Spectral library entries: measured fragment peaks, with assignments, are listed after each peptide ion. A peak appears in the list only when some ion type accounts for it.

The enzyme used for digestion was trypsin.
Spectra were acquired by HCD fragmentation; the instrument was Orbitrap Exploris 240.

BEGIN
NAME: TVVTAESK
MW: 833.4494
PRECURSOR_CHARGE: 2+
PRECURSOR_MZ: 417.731
Mass | norm. int. (%) | Annotation
102.055 | 7 | Imm-E
129.102 | 51 | y1-18
130.086 | 14 | y1-17
147.113 | 33 | y1
173.128 | 100 | a2
183.113 | 11 | b2-18
201.123 | 32 | b2
216.134 | 6 | y2-18
217.118 | 18 | y2-17
234.145 | 29 | y2
302.135 | 5 | int. TAE
345.178 | 11 | y3-18
363.183 | 6 | y3
434.226 | 9 | y4
535.276 | 28 | y5
634.338 | 51 | y6
END
Posterior probability: 99%

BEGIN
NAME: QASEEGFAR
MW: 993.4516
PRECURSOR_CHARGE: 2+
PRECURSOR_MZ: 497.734
Mass | norm. int. (%) | Annotation
112.088 | 19 | Imm-R-17
120.081 | 42 | Imm-F
172.107 | 22 | a2
175.119 | 64 | y1
182.093 | 32 | b2-18
200.103 | 15 | b2
246.156 | 33 | y2
287.133 | 17 | b3
450.246 | 66 | y4
488.731 | 82 | precursor-18^2
579.288 | 63 | y5
708.331 | 24 | y6
795.365 | 100 | y7
866.405 | 23 | y8
END
Posterior probability: 99%

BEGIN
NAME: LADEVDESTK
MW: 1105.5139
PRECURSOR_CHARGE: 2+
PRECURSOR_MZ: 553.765
Mass | norm. int. (%) | Annotation
129.102 | 24 | y1-18
130.086 | 8 | y1-17
147.113 | 16 | y1
157.134 | 96 | a2
185.128 | 52 | b2
248.162 | 9 | y2
298.102 | 4 | int. ADE-18
300.155 | 19 | b3
316.114 | 5 | int. ADE
326.133 | 4 | int. DEV-18
335.192 | 23 | y3
344.146 | 13 | int. DEV
446.222 | 7 | y4-18
464.237 | 23 | y4
579.267 | 39 | y5
678.329 | 35 | y6
789.365 | 6 | y7-18
807.373 | 29 | y7
904.389 | 6 | y8-18
922.400 | 100 | y8
975.429 | 8 | y9-18
993.435 | 62 | y9
END
Posterior probability: 99%

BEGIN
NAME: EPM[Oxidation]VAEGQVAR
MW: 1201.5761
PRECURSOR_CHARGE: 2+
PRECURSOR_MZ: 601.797
Mass | norm. int. (%) | Annotation
143.118 | 4 | int. VA-28
171.113 | 4 | int. VA
175.119 | 15 | y1
199.108 | 4 | a2
201.088 | 2 | int. AE
209.092 | 7 | b2-18
219.116 | 21 | int. M[Oxidation]V-28
227.103 | 2 | b2
228.135 | 3 | int. QV
246.157 | 6 | y2
247.110 | 5 | int. M[Oxidation]V
285.157 | 3 | int. GQV
310.142 | 2 | b3-64
315.131 | 3 | int. EGQ
318.148 | 5 | int. M[Oxidation]VA
328.201 | 3 | y3-17
345.227 | 5 | y3
356.128 | 76 | b3-18
357.181 | 2 | y7-17^2
455.195 | 13 | b4-18
473.287 | 2 | y4
505.276 | 2 | y10-64^2
530.304 | 40 | y5
537.276 | 5 | y10^2
641.339 | 4 | y6-18
659.348 | 57 | y6
712.380 | 4 | y7-18
730.384 | 100 | y7
829.453 | 33 | y8
912.490 | 10 | y9-64
976.484 | 6 | y9
END
Posterior probability: 99%